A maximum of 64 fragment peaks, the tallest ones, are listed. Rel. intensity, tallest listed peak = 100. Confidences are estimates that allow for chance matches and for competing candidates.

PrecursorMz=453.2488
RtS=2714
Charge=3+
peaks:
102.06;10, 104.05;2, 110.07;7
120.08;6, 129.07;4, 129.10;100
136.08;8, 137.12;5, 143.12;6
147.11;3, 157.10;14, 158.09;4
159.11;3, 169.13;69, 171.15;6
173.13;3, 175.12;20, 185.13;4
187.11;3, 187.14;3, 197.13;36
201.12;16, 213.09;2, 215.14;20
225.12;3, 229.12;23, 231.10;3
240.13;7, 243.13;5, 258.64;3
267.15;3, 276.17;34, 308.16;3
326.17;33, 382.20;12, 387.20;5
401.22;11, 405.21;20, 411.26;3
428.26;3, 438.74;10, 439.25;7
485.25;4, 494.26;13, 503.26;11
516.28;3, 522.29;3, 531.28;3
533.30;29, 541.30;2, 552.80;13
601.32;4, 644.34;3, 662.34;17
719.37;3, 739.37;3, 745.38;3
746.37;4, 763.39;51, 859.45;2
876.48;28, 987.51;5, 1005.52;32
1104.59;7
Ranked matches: {"GVPVEITEKETR": "99%"}
Monoisotopic mass: 1356.7249 Da; Matched intensity: 88%; Backbone bonds with an ion: 10 of 11; Neutral mass: 1356.725 Da; Residues whose order the peaks leave open: G1-V2
Peak labels: 102.06 immonium E; 129.10 a2; 157.10 b2; 158.09 y1-NH3; 169.13 int. VP-CO; 175.12 y1; 187.14 int. IT-CO; 197.13 int. VP; 201.12 int. VE-CO; 213.09 int. TE-H2O; 215.14 int. IT; 225.12 int. EI-H2O; 229.12 int. VE; 231.10 int. TE; 243.13 int. EI; 258.64 y4-NH3^2+; 267.15 y4^2+; 276.17 y2; 308.16 int. PVE-H2O; 326.17 int. PVE; 382.20 y6^2+; 387.20 y3-H2O; 401.22 y10^3+; 405.21 y3; 438.74 y7^2+; 494.26 y8-H2O^2+; 503.26 y8^2+; 516.28 y4-NH3; 533.30 y4; 552.80 y9^2+; 601.32 y10^2+; 644.34 y5-H2O; 662.34 y5; 745.38 y6-H2O; 746.37 y6-NH3; 763.39 y6; 859.45 y7-NH3; 876.48 y7; 987.51 y8-H2O; 1005.52 y8; 1104.59 y9

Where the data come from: The specimen is from Homo sapiens. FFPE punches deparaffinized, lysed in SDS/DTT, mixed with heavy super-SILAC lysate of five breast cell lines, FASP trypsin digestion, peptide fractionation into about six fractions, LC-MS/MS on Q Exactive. Sample conditions: material: breast tumour tissue (FFPE) spiked with super-SILAC mix. Precursors were fragmented using HCD.